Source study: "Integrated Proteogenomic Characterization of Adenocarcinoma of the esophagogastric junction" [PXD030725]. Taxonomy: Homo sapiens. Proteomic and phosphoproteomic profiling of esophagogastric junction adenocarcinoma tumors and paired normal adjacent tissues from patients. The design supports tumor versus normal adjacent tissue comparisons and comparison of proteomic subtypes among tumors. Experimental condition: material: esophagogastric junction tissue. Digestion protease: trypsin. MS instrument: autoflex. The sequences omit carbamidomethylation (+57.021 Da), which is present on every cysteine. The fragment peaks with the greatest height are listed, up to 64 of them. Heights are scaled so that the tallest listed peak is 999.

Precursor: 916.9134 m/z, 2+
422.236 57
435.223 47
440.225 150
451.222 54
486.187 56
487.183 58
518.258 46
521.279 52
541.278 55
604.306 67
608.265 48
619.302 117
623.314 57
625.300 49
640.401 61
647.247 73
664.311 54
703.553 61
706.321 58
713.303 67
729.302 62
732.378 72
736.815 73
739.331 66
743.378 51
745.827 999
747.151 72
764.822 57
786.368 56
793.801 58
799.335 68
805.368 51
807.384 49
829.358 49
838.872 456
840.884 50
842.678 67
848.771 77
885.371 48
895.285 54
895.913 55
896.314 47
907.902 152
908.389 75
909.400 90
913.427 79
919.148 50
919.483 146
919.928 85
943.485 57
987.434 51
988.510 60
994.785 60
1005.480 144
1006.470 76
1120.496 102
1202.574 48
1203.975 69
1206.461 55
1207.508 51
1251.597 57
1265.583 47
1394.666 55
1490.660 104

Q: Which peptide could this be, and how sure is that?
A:
1. GVWPEGSDGTDINAVCR | 99%

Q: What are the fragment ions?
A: 440.225 b4, 619.302 y5, 732.378 y6, 736.815 y14-H2O^2, 745.827 y14^2, 838.872 y15^2, 885.371 b9, 907.902 precursor-H2O^2, 908.389 precursor-NH3^2, 1005.480 y9, 1120.496 y10, 1490.660 y14

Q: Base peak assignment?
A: Identity of m/z 745.827: y14^2 - the last 14 residues (PEGSDGTDINAVCR), charge 2+.